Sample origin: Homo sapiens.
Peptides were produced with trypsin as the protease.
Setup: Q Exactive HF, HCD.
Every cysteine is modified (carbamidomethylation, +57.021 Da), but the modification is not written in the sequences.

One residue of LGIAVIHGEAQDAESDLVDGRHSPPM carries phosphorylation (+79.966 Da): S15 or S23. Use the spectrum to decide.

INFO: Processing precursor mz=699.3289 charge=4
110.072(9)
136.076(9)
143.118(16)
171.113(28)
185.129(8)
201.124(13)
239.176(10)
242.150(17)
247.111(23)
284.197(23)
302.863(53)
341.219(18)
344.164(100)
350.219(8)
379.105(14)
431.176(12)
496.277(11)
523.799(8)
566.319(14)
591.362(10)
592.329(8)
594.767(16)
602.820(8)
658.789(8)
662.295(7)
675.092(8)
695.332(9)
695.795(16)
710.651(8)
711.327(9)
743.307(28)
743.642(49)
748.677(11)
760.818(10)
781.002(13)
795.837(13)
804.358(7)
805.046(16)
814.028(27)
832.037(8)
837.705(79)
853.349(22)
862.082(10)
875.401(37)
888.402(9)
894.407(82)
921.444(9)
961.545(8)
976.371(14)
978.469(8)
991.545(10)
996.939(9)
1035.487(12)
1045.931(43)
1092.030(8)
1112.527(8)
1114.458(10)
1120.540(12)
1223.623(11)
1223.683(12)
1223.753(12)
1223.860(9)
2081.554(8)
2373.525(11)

S23 is the site: LGIAVIHGEAQDAESDLVDGRHS(ph)PPM. The ion evidence from y7^2 at 431.176, y10^2 at 594.767 and y8 at 976.371 matches a modified S23 and not a modification on S15.

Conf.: 99%
Labelled peaks: 247.111: y2; 344.164: y3; 431.176: y7^2; 976.371: y8; 594.767: y10^2; 695.795: y12^2; 795.837: y14^2; 853.349: y15^2; 1045.931: y19^2; 1114.458: y20^2; 743.307: y20^3; 781.002: y21^3; 814.028: y22^3; 837.705: y23^3; 875.401: y24^3; 894.407: y25^3; 171.113: b2; 284.197: b3; 961.545: b10; 602.820: b12^2; 711.327: y13-H3PO4^2; 804.358: y15-H3PO4^2; 996.939: y19-H3PO4^2; 143.118: a2; 185.129: internal-IA; 242.150: internal-GIA; 341.219: internal-GIAV; 350.219: internal-VIH; 110.072: imm(H); 743.642: y20^3 M+1